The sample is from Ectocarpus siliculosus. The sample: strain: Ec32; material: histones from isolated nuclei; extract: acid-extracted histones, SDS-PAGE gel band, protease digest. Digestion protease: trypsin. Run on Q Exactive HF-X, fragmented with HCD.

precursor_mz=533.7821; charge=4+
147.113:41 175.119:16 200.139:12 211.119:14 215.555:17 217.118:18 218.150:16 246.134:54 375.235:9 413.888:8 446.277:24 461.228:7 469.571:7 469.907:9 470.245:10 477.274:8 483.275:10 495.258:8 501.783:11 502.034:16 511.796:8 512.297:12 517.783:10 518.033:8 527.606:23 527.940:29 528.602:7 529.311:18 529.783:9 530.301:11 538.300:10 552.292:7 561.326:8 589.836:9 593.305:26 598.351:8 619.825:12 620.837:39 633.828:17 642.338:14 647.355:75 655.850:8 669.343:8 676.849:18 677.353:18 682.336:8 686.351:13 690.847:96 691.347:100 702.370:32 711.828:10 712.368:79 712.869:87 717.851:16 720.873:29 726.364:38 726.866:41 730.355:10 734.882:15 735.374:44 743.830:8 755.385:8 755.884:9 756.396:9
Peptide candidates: {"GRLNRLPSAGVGDM[Oxidation]VM[Oxidation]ATVR": "almost certain, 99%"}
Theoretical neutral mass: 2131.0990 Da
Precursor error: +0.1 ppm
Intensity explained: 30%
From protein: 60S ribosomal protein L23 (Esi_0174_0048, D8LGN4)
Organism: Ectocarpus siliculosus
Order not shown by the fragments: G1-L6, P7-G10, T18-V19
Matched peaks: 712.869: b14-NH3^2+ 13C | 712.368: b14-NH3^2+ | 647.355: b13^2+ | 720.873: b14^2+ | 593.305: y5 | 446.277: y4 | 529.311: y5-CH4SO | 175.119: y1 | 711.828: y14^2+ | 517.783: parent-CH4SO^4+ | 375.235: y3 | 589.836: b12^2+ | 561.326: b11^2+ | 518.033: parent-CH4SO^4+ 13C | 511.796: b10^2+